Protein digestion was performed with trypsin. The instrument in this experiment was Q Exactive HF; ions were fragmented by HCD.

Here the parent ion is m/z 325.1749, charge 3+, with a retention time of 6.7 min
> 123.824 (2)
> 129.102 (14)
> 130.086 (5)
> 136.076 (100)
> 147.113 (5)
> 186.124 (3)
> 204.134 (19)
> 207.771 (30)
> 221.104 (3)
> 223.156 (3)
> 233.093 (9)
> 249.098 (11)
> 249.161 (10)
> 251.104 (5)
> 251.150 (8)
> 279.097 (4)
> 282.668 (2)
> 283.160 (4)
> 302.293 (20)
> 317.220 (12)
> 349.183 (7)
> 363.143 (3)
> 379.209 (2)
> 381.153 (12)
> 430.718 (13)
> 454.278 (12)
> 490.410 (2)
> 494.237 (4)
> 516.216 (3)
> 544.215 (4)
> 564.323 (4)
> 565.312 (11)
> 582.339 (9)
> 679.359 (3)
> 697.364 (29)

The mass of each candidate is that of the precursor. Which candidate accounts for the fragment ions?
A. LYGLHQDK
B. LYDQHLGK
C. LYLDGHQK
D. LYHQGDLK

Answer: B

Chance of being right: 0.99
Annotation: y1 +K = 147.11; y2 +G = 204.13; y3 +L = 317.22; y4 +H = 454.28; y5 +Q = 582.34; y6 +D = 697.36; y6^2+ = 349.18; y7^2+ +Y = 430.72; y1-H2O = 129.10; y1-NH3 = 130.09; y2-H2O = 186.12; y5-NH3 = 565.31; y5-NH3^2+ = 283.16; y6-H2O = 679.36; a2 = 249.16; internal HL-CO = 223.16; internal YD-CO = 251.10; internal HL = 251.15; internal YD = 279.10; internal QHL = 379.21; internal DQH = 381.15; internal DQHL = 494.24; internal YDQH = 544.22; Imm-Y = 136.08